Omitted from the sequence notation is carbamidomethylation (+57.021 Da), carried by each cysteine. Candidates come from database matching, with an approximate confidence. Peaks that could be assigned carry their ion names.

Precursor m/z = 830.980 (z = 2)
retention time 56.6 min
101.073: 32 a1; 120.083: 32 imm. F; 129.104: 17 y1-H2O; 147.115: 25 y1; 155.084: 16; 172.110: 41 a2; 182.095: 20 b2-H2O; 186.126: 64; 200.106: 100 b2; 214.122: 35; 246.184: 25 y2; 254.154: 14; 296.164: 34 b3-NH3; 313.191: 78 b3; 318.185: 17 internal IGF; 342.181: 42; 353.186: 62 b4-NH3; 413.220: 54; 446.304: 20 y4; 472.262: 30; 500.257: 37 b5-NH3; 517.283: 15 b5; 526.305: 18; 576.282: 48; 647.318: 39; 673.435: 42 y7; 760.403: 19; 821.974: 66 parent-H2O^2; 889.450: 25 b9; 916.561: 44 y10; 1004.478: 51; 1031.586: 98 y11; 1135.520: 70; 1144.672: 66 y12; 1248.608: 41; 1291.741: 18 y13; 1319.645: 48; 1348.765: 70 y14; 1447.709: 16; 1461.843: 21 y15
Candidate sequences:
1. QAIGFIDSGVGGLTVVK (99%)
Elemental formula: C75H125N19O23
Further peaks fit a co-eluting peptide: NVQALMDELAGTENR (2+, m/z 830.91): b2 214.122, b3 342.181, b4 413.220, b5 526.305, y5 576.282, y6 647.318, y7 760.403, y9 1004.478, y10 1135.520, y11 1248.608, y12 1319.645, y13 1447.709

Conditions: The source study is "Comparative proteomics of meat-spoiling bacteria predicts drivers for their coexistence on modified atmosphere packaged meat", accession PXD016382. Sample conditions: material: bacterial cells; medium: meat simulation medium; time: exponential growth phase. The protein sample was treated with trypsin for digestion. For these measurements the instrument was Q Exactive HF-X and fragmentation was done by HCD.